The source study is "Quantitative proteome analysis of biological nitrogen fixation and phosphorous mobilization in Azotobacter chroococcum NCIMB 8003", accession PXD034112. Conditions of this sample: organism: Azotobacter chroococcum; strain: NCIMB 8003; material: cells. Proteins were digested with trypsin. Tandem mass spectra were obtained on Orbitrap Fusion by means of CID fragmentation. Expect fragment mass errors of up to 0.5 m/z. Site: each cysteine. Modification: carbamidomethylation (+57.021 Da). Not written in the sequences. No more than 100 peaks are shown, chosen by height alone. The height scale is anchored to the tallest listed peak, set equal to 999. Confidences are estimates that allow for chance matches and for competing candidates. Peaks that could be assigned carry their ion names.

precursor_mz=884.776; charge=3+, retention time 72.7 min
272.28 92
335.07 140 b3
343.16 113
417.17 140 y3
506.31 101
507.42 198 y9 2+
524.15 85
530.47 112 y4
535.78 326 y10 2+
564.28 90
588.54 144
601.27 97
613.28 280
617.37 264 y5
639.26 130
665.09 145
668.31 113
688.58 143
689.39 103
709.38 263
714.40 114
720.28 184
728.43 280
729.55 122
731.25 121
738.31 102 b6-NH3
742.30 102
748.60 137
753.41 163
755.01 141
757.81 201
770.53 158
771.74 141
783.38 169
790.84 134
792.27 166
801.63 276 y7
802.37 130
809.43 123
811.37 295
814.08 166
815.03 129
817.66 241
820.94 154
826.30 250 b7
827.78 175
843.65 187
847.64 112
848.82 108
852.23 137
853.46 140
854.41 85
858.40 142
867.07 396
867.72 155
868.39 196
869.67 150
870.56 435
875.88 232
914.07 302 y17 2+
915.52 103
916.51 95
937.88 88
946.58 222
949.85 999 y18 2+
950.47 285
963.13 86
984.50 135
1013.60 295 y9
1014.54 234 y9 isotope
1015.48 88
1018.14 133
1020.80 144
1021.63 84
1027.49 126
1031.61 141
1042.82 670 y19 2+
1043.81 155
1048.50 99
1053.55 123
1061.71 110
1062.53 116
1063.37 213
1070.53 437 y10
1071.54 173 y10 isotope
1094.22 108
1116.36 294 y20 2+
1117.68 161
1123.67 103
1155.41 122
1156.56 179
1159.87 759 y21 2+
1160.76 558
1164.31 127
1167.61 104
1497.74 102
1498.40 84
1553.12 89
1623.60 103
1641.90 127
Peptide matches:
1. NGYSFWAAQNRDTAGPDALSLLER (confidence 0.99)
Elemental formula: C116H174N34O38; Calculated monoisotopic mass: 2651.2728 Da; Backbone bonds with an ion: 11 of 23; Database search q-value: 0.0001; Order not shown by the fragments: N1-Y3, A8-A14, P16-D17, A18-L19, L22-R24